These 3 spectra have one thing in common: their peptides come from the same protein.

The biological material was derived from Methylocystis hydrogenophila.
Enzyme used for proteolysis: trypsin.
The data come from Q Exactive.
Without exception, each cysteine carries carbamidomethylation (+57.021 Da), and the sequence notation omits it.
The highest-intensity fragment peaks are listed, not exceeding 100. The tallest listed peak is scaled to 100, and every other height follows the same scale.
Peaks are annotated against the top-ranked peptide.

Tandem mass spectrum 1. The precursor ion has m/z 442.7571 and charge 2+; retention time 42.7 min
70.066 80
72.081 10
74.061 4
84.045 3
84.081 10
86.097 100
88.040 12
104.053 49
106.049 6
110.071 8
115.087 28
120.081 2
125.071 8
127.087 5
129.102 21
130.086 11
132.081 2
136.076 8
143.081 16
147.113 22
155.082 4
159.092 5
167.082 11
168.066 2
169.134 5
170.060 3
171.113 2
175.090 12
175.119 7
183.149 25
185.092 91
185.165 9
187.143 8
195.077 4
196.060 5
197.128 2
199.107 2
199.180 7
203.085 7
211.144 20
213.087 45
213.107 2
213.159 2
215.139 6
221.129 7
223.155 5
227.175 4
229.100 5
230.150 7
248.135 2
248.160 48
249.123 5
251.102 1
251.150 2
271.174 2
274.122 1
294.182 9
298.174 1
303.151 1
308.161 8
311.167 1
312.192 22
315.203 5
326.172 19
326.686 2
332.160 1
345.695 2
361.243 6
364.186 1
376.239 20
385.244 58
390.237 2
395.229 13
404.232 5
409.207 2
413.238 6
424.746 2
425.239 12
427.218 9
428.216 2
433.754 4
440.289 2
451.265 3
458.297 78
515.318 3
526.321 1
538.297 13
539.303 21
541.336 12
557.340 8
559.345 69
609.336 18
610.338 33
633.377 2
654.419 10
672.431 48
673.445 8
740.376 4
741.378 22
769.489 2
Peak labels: immonium P = 70.066, immonium T = 74.061, immonium K-NH3 = 84.081, immonium L/I = 86.097, a1 = 88.040, y1-H2O = 129.102, y1-NH3 = 130.086, y1 = 147.113, internal TP-CO = 171.113, internal PL-CO = 183.149, a2 = 185.092, internal LT-CO = 187.143, b2-H2O = 195.077, internal LT-H2O = 197.128, internal TP = 199.107, internal PL = 211.144, b2 = 213.087, internal LT = 215.139, y2-H2O = 230.150, y2 = 248.160, y5-H2O(2+) = 271.174, internal PLT-H2O = 294.182, a3 = 298.174, b3-H2O = 308.161, internal PLT = 312.192, b3 = 326.172, y3 = 361.243, y7-H2O(2+) = 376.239, y7(2+) = 385.244, b4-H2O = 409.207, internal TPIT = 413.238, b4 = 427.218, parent-H2O(2+) = 433.754, y4-H2O = 440.289, y4 = 458.297, y5-H2O = 541.336, y5 = 559.345, y6-H2O = 654.419, y6 = 672.431
Best hit: DPLTPITK [0.99]

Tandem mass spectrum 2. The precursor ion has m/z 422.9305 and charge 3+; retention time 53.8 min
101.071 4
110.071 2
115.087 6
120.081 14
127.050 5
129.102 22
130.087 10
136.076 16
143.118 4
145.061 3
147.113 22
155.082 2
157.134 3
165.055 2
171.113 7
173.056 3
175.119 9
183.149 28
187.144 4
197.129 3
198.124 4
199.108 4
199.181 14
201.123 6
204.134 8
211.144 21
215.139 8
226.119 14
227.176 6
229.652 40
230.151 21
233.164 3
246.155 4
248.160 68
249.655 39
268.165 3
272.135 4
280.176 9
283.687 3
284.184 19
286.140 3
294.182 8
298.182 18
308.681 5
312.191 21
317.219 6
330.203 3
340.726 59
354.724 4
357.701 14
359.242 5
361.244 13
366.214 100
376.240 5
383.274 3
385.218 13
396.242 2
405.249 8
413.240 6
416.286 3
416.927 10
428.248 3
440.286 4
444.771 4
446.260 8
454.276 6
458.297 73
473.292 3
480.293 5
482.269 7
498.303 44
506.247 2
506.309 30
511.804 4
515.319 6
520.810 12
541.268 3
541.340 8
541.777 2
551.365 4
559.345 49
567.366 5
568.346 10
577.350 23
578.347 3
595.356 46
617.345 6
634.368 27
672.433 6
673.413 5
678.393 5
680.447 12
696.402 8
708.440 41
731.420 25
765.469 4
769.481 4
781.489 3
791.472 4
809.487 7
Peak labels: y1-H2O = 129.102, y1-NH3 = 130.087, y1 = 147.113, internal TP-CO = 171.113, internal PL-CO = 183.149, internal LT-CO = 187.144, internal LT-H2O = 197.129, internal TP = 199.108, a2 = 199.181, internal PL = 211.144, internal LT = 215.139, b2 = 227.176, y4(2+) = 229.652, y2-H2O = 230.151, y2 = 248.160, b4(2+) = 249.655, internal RD = 272.135, y5(2+) = 280.176, internal PLT-H2O = 294.182, b5(2+) = 298.182, internal PLT = 312.191, b6(2+) = 354.724, y3 = 361.244, y7-H2O(2+) = 376.240, b3 = 383.274, internal IRD = 385.218, b7-H2O(2+) = 396.242, b7(2+) = 405.249, internal TPIT = 413.240, parent-H2O(3+) = 416.927, y4-H2O = 440.286, b8-H2O(2+) = 444.771, y4 = 458.297, b4-H2O = 480.293, internal IRDP = 482.269, b4 = 498.303, y9-H2O(2+) = 511.804, y9(2+) = 520.810, y5 = 559.345, a5 = 567.366, y10-H2O(2+) = 568.346, y10(2+) = 577.350, b5 = 595.356, y6 = 672.433, a6 = 680.447, b6 = 708.440, y7 = 769.481, a7 = 781.489, b7-H2O = 791.472, b7 = 809.487
Best hit: IIRDPLTPITK [0.99]

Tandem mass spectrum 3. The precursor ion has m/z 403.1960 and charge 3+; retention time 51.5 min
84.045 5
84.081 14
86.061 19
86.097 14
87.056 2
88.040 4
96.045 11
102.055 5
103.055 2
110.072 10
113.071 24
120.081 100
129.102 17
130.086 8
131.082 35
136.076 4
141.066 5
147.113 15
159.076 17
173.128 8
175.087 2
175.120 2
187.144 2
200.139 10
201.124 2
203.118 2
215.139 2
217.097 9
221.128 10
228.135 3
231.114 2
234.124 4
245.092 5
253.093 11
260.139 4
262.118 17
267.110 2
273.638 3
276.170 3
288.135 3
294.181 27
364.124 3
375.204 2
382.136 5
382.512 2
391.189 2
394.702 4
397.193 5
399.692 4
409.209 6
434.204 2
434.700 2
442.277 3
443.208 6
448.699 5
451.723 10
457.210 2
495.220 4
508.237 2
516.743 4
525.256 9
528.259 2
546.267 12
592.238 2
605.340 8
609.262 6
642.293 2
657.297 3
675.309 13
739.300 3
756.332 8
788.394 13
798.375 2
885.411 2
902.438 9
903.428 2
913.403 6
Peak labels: immonium E-H2O = 84.045, immonium K-NH3 = 84.081, immonium L/I = 86.097, immonium N = 87.056, immonium D = 88.040, immonium E = 102.055, immonium H = 110.072, immonium F = 120.081, y1-H2O = 129.102, y1-NH3 = 130.086, a2 = 131.082, b2-H2O = 141.066, y1 = 147.113, b2 = 159.076, internal NL-CO = 200.139, internal NL = 228.135, internal FN-CO = 234.124, internal HD = 253.093, internal FN = 262.118, internal EH = 267.110, y4(2+) = 273.638, y2-H2O = 276.170, b3-H2O = 288.135, y2 = 294.181, internal EHD-H2O = 364.124, internal FNL = 375.204, internal EHD = 382.136, b7-H2O(2+) = 391.189, y6(2+) = 394.702, parent-H2O(3+) = 397.193, y3 = 409.209, y7-NH3(2+) = 443.208, b8-H2O(2+) = 448.699, y7(2+) = 451.723, internal LEHD = 495.220, y8-NH3(2+) = 516.743, y8(2+) = 525.256, y4-H2O = 528.259, y4 = 546.267, y5-H2O = 657.297, y5 = 675.309, y6 = 788.394, y7-NH3 = 885.411, y7 = 902.438
Best hit: GTFNLEHDFK [0.99]

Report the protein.
Uncharacterized protein (EHO51_08595, A0A3G8M6F2, Methylocystis rosea).

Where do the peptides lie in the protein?
IIRDPLTPITK (95-105), DPLTPITK (98-105), GTFNLEHDFK (125-134).

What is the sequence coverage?
The protein has 204 residues and they cover 21 of them (10%).